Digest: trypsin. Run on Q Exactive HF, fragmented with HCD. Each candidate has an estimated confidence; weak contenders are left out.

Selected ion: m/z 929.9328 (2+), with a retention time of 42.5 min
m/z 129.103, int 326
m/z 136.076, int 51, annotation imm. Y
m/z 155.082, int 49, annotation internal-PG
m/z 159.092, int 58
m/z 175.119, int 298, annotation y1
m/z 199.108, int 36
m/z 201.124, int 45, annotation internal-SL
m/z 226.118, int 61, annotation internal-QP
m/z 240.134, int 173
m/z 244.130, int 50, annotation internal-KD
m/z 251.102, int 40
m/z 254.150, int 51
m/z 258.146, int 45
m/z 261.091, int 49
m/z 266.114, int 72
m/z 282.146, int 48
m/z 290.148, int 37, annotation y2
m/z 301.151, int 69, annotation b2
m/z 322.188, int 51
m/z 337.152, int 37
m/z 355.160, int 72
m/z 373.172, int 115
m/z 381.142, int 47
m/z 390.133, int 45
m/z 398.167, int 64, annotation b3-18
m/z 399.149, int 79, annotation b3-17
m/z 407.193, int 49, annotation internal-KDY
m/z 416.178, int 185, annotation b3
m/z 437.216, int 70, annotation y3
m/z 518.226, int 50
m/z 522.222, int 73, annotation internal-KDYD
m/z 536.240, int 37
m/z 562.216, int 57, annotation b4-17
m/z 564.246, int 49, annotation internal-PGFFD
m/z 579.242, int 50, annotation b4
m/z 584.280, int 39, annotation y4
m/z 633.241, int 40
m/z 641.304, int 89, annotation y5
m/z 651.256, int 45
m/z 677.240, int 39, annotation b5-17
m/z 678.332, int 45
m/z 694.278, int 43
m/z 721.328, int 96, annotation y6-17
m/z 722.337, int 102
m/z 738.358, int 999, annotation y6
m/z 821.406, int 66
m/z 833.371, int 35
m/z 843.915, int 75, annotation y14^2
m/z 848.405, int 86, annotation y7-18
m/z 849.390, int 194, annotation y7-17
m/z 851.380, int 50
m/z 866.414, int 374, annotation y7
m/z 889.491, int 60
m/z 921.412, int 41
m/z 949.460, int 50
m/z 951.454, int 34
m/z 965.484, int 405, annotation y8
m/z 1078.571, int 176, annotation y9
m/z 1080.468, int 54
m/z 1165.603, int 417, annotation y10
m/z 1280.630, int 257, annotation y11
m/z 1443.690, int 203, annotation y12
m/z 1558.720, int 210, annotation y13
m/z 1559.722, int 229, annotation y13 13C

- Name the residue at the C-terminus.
  Arginine, symbol R.

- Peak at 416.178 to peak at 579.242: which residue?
  Observed 163.064, residue mass 163.063, matched to tyrosine (Y).

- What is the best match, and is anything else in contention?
  (carb)-EKDYDSLVQPGFFDR
How sure: 90%

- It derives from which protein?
  VWFA domain-containing protein (A0A8D0MCD5), residues 1053 to 1067 (other genes whose proteins hold it: 9).

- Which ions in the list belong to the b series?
  b2, b3 and b4.